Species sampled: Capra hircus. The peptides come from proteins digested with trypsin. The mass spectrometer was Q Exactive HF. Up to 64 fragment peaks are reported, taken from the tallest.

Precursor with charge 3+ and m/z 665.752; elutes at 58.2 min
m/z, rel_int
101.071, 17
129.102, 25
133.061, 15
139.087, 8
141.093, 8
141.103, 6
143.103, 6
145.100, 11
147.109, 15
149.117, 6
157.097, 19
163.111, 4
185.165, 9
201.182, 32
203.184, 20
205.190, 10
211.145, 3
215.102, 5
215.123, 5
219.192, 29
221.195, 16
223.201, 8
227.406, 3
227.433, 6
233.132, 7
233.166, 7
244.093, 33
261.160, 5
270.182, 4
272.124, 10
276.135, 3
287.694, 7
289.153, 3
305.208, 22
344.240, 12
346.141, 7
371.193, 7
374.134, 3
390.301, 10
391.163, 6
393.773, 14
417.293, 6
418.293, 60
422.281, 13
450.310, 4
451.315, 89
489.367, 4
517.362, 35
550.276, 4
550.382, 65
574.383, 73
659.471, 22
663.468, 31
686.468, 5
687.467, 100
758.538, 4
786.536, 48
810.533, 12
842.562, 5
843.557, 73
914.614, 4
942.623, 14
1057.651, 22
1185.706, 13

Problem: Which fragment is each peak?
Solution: 451.32 is y1; 550.38 is y2; 663.47 is y3; 810.53 is y4; 418.29 is b1; 517.36 is b2; 574.38 is b3; 687.47 is b4; 786.54 is b5; 843.56 is b6; 942.62 is b7; 1057.65 is b8; 1185.71 is b9; 390.30 is a1; 489.37 is a2; 659.47 is a4; 758.54 is a5; 129.10 is internal VG-CO; 157.10 is internal VG; 215.10 is internal VD; 244.09 is internal DQ; 261.16 is internal FL; 270.18 is internal VGL; 272.12 is internal GVD; 276.14 is internal QF; 371.19 is internal VGVD; 101.07 is imm(Q); 305.21 is intact tag

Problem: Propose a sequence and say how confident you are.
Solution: [+304.2054]-IVGLVGVDQFLVK[+304.2054]
Confidence in the match: 0.99

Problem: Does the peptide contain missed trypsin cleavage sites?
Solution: No, none.

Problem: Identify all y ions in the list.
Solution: y1, y2, y3 and y4.

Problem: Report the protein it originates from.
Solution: Elongation factor 2 (EEF2, A0A452EIR1), residues 469 to 481.